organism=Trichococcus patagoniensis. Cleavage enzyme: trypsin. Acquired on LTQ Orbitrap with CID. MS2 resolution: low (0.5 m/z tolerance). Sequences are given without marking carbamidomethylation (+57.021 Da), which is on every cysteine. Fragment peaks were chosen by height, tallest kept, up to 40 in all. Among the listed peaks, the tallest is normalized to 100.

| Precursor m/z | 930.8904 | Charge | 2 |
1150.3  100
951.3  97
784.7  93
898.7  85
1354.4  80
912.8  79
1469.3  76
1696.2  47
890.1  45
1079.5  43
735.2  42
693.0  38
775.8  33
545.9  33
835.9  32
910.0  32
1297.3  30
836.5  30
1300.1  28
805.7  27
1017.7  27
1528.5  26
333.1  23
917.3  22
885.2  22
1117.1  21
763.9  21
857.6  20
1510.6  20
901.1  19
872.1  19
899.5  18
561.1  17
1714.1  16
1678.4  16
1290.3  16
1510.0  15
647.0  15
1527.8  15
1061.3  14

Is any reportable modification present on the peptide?
Yes. Reportable: oxidation on M6 and oxidation on M10.

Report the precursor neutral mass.
1859.766 Da, i.e. (m/z − 1.00728) × 2.

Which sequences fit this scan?
EYVDGM[+15.9949]AQDM[+15.9949]QDLWK
Estimated confidence: 99%
Could also be: n/a

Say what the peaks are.
333.1 → y2
561.1 → y4
951.3 → y7
1079.5 → y8
1150.3 → y9
1297.3 → y10
1354.4 → y11
1469.3 → y12
735.2 → y12^2+
784.7 → y13^2+
910.0 → b8
1300.1 → b11
1528.5 → b13
1061.3 → y8-H2O
693.0 → b6-H2O
763.9 → b7-H2O
1510.6 → b13-H2O